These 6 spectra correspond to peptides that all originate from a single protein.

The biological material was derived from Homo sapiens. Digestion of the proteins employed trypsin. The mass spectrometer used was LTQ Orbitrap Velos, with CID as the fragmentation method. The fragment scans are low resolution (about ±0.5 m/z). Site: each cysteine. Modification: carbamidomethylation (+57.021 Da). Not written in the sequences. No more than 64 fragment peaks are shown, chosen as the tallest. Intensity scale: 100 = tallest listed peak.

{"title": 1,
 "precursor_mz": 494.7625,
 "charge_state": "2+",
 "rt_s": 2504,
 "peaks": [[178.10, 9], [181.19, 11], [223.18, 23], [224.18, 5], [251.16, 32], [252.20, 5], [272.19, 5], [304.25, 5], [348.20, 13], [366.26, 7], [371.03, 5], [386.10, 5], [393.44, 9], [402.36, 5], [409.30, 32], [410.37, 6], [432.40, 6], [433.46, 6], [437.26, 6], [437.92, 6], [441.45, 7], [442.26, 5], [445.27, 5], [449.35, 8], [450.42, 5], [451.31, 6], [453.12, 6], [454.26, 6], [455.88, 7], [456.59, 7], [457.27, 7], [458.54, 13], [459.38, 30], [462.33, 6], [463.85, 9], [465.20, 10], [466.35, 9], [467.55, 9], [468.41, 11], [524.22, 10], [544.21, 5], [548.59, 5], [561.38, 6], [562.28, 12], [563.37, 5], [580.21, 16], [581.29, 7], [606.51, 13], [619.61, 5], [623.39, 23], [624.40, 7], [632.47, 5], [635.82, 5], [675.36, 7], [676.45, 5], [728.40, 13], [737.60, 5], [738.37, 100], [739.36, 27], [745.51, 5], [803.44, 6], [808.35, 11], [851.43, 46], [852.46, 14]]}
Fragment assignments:
- y(1), 181.19
- a(2), 223.18
- b(2), 251.16
- b(3)-H2O, 348.20
- b(3), 366.26
- y(3), 409.30
- y(3) isotope, 410.37
- a(4), 437.26
- b(4), 465.20
- y(4), 524.22
- b(5)-H2O, 562.28
- b(5)-H2O isotope, 563.37
- b(5), 580.21
- b(5) isotope, 581.29
- y(5), 623.39
- y(5) isotope, 624.40
- b(6)-H2O, 675.36
- y(6), 738.37
- y(6) isotope, 739.36
- b(7), 808.35
- y(7), 851.43
- y(7) isotope, 852.46
ID: HLDVDLDR(+6) [very high]

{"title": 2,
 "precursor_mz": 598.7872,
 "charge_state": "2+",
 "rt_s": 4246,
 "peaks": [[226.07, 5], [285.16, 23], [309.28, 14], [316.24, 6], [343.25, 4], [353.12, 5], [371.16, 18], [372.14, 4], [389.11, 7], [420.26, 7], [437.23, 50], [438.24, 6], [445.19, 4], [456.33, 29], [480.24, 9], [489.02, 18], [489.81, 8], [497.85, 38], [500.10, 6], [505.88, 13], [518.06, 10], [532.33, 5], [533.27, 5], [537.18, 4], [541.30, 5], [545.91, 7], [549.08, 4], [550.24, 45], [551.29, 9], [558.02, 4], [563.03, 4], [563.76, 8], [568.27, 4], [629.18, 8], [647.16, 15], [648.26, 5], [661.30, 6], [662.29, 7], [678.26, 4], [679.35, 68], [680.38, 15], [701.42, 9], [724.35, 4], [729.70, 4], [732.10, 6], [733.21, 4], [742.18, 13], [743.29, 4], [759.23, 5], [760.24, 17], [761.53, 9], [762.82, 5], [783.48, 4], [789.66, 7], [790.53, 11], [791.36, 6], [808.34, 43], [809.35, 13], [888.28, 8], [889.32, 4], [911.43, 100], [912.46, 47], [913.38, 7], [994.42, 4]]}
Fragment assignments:
- y(2), 309.28
- b(3)-H2O, 371.16
- b(3)-H2O isotope, 372.14
- b(3), 389.11
- y(3)-NH3, 420.26
- y(3), 437.23
- y(3) isotope, 438.24
- y(7) 2+, 497.85
- b(4)-H2O, 500.10
- b(4), 518.06
- y(4)-NH3, 533.27
- y(8) 2+, 541.30
- y(4), 550.24
- y(4) isotope, 551.29
- b(5)-H2O, 629.18
- b(5), 647.16
- b(5) isotope, 648.26
- y(5)-H2O, 661.30
- y(5)-NH3, 662.29
- y(5), 679.35
- y(5) isotope, 680.38
- b(6)-H2O, 742.18
- b(6)-H2O isotope, 743.29
- b(6), 760.24
- y(6), 808.34
- y(6) isotope, 809.35
- b(7), 888.28
- b(7) isotope, 889.32
- y(7), 994.42
ID: DSWEEIQQR(+6) [very high]

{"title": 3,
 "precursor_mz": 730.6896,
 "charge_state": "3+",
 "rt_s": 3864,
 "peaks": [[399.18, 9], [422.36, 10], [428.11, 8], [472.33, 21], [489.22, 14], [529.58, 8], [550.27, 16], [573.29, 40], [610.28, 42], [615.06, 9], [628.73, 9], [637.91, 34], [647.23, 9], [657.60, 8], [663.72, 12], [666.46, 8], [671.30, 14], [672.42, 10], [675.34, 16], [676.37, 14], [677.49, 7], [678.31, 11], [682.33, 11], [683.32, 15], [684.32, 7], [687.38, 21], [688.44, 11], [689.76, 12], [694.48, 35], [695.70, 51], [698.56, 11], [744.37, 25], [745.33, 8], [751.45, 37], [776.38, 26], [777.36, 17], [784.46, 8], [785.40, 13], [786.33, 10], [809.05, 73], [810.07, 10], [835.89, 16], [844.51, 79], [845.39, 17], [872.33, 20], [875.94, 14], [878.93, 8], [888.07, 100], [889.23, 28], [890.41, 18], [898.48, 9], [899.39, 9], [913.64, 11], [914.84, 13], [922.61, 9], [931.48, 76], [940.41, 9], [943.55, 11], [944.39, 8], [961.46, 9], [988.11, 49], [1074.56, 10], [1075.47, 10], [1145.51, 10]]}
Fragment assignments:
- b(4)-NH3, 399.18
- y(4), 422.36
- y(9) 2+, 472.33
- y(10) 2+, 529.58
- y(5), 550.27
- y(11) 2+, 573.29
- y(12) 2+, 637.91
- b(7)-H2O, 671.30
- y(6), 687.38
- y(6) isotope, 688.44
- y(13) 2+, 694.48
- y(7), 744.37
- y(7) isotope, 745.33
- y(14) 2+, 751.45
- y(15) 2+, 809.05
- y(16) 2+, 844.51
- y(8), 872.33
- y(17) 2+, 888.07
- b(9)-H2O, 898.48
- y(18) 2+, 931.48
- y(9), 943.55
- y(9) isotope, 944.39
- y(19) 2+, 988.11
- y(11), 1145.51
ID: QSLSSADNLESDAQGHQVAAR(+6) [very high]

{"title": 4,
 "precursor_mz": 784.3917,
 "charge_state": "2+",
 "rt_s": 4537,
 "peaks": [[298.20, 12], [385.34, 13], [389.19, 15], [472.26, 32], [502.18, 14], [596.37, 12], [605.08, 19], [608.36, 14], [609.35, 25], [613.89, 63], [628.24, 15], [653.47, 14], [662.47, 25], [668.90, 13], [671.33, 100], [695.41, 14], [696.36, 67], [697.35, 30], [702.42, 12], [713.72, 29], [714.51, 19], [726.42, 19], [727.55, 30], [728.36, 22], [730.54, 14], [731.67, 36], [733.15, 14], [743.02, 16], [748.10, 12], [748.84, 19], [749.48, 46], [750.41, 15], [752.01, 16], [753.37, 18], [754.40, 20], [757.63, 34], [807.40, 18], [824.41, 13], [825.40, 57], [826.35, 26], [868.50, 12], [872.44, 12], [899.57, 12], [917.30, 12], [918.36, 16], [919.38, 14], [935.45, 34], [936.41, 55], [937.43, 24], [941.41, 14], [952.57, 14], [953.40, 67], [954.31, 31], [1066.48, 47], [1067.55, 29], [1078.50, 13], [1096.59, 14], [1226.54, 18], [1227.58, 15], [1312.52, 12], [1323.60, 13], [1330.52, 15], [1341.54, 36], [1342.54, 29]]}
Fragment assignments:
- y(3), 385.34
- y(4), 472.26
- b(4), 502.18
- y(5), 609.35
- y(10) 2+, 613.89
- y(11) 2+, 671.33
- y(6), 696.36
- y(6) isotope, 697.35
- b(6)-NH3, 726.42
- y(7)-H2O, 807.40
- y(7), 825.40
- y(7) isotope, 826.35
- b(7), 872.44
- y(8)-NH3, 936.41
- y(8)-NH3 isotope, 937.43
- b(8)-H2O, 941.41
- y(8), 953.40
- y(8) isotope, 954.31
- y(9), 1066.48
- y(9) isotope, 1067.55
- b(9)-H2O, 1078.50
- b(9), 1096.59
- y(10), 1226.54
- y(10) isotope, 1227.58
- b(11)-H2O, 1312.52
- y(11)-H2O, 1323.60
- b(11), 1330.52
- y(11), 1341.54
- y(11) isotope, 1342.54
ID: LLDCLQESHSFSK(+4) [very high]

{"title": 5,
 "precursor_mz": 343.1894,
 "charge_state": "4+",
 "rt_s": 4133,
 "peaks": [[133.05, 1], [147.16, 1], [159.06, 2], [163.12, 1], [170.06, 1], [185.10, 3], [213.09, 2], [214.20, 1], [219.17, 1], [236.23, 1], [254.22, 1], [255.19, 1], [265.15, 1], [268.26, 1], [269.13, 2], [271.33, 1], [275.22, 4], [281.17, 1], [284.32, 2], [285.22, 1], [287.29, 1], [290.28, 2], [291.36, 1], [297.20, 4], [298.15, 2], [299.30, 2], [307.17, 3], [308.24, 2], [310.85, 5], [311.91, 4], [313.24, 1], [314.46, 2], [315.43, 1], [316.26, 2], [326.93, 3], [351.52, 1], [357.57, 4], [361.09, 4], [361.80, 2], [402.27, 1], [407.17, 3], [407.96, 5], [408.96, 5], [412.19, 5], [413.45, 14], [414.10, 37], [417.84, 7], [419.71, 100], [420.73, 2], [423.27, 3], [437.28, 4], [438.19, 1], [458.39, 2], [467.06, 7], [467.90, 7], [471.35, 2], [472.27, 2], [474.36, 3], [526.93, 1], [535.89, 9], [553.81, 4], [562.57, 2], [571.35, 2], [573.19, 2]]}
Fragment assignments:
- y(6) 2+, 361.09
- y(3), 412.19
- y(7) 2+, 417.84
- y(10) 3+, 419.71
- b(3), 437.28
- b(3) isotope, 438.19
- y(9) 2+, 535.89
ID: IWHVIGDHFNK(+4) [very high]

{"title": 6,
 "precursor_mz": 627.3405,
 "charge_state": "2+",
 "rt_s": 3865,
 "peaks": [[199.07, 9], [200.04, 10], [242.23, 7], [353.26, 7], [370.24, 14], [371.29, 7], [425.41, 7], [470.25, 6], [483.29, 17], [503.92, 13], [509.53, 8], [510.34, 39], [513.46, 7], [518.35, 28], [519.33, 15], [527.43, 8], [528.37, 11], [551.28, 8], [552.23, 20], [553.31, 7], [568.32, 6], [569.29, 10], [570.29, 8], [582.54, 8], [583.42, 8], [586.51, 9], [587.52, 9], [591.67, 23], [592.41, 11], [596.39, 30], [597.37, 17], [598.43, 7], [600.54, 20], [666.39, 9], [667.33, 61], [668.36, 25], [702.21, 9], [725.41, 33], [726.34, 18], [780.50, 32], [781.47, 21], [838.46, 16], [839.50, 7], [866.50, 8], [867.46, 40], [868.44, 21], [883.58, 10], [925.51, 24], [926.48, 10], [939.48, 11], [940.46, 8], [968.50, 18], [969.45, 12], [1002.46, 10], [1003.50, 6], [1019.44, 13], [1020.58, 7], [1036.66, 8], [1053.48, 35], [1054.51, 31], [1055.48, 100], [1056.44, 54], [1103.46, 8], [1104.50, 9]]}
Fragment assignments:
- b(2), 199.07
- y(7)-H2O 2+, 425.41
- y(9) 2+, 528.37
- y(4), 552.23
- y(4) isotope, 553.31
- b(6)-H2O, 569.29
- y(5), 667.33
- y(5) isotope, 668.36
- y(6), 780.50
- y(7), 867.46
- y(7) isotope, 868.44
- y(8), 968.50
- y(8) isotope, 969.45
- y(9), 1055.48
- y(9) isotope, 1056.44
- b(10), 1103.46
ID: VVSTSLDCLQK(+4) [very high]

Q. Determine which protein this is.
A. Brefeldin A-inhibited guanine nucleotide-exchange protein 2 (ARFGEF2, Q9Y6D5).